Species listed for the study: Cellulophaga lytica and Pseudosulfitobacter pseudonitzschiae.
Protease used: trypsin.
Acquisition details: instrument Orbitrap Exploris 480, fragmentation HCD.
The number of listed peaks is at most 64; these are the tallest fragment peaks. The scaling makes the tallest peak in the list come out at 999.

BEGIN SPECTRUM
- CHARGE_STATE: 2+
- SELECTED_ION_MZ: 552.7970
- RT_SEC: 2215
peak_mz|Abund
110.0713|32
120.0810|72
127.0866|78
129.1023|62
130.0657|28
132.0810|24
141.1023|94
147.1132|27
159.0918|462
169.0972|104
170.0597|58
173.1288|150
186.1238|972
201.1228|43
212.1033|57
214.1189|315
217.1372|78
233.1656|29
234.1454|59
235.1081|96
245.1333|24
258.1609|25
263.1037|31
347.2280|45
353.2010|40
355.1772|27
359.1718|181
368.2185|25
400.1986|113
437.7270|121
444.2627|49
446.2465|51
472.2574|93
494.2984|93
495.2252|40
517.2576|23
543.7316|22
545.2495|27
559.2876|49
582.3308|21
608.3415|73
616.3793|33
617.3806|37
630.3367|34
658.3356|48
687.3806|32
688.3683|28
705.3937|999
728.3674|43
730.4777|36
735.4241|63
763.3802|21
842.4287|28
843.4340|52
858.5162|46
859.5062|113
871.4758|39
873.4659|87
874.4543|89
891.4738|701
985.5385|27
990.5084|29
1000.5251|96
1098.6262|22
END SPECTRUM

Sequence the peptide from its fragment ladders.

Given a precursor m/z of 552.7970 and a charge of 2+, the neutral mass equals 1103.579 Da.

Series: y; read from: C-terminus; start: water plus a proton (19.018):
y1 147.1132: +128.0954 = K
y2 234.1454: +87.0322 = S
y3 347.2280: +113.0826 = L/I
y4 494.2984: +147.0704 = F
y5 608.3415: +114.0431 = N
y6 705.3937: +97.0522 = P
y7 891.4738: +186.0801 = W
MH+ exceeds the last y ion by 213.11, corresponding to possibly G + R, or N + V

b ions read from the N-terminal end; the starting point is a proton (1.007):
b2 214.1189: +213.1116 = possibly G + R, or N + V
b3 400.1986: +186.0797 = W

Combined: [213.1116]WPNFLSK. These steps give only the mass of each gap. L is written for L/I.

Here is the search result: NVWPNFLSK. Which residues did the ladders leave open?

Gap 213.1116 -> NV (213.111)
Peptide mass: 1103.576 Da (calculated).

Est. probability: 0.99
What each peak is: y6 (705.39) | a2 (186.12) | y7 (891.47) | imm. W (159.09) | b2 (214.12) | PNF internal (359.17) | LS-CO internal (173.13) | y7-NH3 2+ (437.73) | b3 (400.20) | y4 (494.30) | PNFL internal (472.26) | y7-NH3 (874.45) | y7-H2O (873.47) | y5 (608.34) | imm. F (120.08) | y1-H2O (129.10) | y2 (234.15) | PN internal (212.10) | PNFLS internal (559.29) | y3 (347.23) | LS internal (201.12) | y6 2+ (353.20) | y6-H2O (687.38) | y6-NH3 (688.37) | y1 (147.11) | WPNF internal (545.25)